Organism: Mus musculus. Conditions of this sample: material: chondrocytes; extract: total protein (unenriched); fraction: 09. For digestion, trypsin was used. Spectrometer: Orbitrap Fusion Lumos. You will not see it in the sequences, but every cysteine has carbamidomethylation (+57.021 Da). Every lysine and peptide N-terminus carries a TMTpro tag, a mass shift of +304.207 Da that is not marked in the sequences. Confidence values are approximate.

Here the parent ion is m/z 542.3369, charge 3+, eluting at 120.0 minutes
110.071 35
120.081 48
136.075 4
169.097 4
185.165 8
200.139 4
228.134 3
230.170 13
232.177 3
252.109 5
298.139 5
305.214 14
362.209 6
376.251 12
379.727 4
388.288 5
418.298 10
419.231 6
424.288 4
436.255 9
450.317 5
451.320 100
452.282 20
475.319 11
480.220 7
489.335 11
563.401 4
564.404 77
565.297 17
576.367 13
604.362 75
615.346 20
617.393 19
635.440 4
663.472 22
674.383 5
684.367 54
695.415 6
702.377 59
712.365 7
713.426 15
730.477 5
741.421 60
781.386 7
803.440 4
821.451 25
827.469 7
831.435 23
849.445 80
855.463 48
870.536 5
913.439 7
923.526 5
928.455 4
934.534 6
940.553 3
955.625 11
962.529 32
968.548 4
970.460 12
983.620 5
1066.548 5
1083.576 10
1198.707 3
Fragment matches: 451.320 [y1 +K]; 564.404 [y2 +L]; 663.472 [y3 +V]; 452.282 [b1 +F]; 615.346 [b2 +Y]; 702.377 [b3 +S]; 849.445 [b4 +F]; 962.529 [b5 +L]; 684.367 [b3-H2O]; 831.435 [b4-H2O]; 424.288 [a1]; 674.383 [a3]; 821.451 [a4]; 934.534 [a5]; 120.081 [immonium F]; 136.075 [immonium Y]; 305.214 [tag ion]
Candidate: FYSFLVLK
P(correct): 0.99
PTMs: only the fixed ones | Calculated monoisotopic mass: 1623.9885 Da | Explained intensity: 53% | Bond coverage: 7 of 7 | Protein: Double-strand-break repair protein rad21 homolog (Rad21, Q61550) | Observed mass: 1623.989 Da | Order not shown by the fragments: none